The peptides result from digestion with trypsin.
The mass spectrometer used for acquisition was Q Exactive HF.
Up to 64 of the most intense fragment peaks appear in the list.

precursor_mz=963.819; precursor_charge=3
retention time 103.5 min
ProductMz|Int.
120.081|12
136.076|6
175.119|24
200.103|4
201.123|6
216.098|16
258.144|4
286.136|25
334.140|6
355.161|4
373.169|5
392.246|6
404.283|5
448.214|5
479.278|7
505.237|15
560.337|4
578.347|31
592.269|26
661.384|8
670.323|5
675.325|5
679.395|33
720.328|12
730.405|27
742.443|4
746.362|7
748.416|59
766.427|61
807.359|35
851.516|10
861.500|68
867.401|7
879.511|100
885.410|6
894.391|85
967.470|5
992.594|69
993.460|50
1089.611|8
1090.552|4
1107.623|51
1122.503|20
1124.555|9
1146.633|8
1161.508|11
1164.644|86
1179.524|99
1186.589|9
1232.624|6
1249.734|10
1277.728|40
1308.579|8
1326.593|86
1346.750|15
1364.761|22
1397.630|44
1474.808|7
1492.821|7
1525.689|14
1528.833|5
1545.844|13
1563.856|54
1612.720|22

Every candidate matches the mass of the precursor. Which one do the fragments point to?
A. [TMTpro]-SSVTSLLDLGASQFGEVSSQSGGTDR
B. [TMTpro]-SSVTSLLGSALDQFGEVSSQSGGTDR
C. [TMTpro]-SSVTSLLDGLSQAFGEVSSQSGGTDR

C, [TMTpro]-SSVTSLLDGLSQAFGEVSSQSGGTDR.

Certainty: confident
What each peak is: 879.511: b_6, 1179.524: y_12, 1326.593: y_13, 1164.644: b_9, 894.391: y_9, 992.594: b_7, 861.500: b_6-H2O, 766.427: b_5, 748.416: b_5-H2O, 1563.856: b_13, 1107.623: b_8, 993.460: y_10, 1397.630: y_14, 1277.728: b_10, 807.359: y_8, 679.395: b_4, 578.347: b_3, 592.269: y_6, 175.119: y_1, 1364.761: b_11, 1612.720: y_16, 1122.503: y_11, 216.098: y_4-NH3^2, 505.237: y_5, 1346.750: b_11-H2O, 1525.689: y_15, 1545.844: b_13-H2O, 720.328: y_7, 120.081: immonium F, 1161.508: y_12-H2O, 1249.734: a_10, 851.516: a_6, 1089.611: b_8-H2O, 1308.579: y_13-H2O, 661.384: b_4-H2O, 1146.633: b_9-H2O, 479.278: b_2, 1474.808: b_12-H2O, 1492.821: b_12, 392.246: b_1, 201.123: int. VT, 334.140: int. FGE, 448.214: y_4, 373.169: int. DGLS, 258.144: int. GLS, 200.103: int. QA, 560.337: b_3-H2O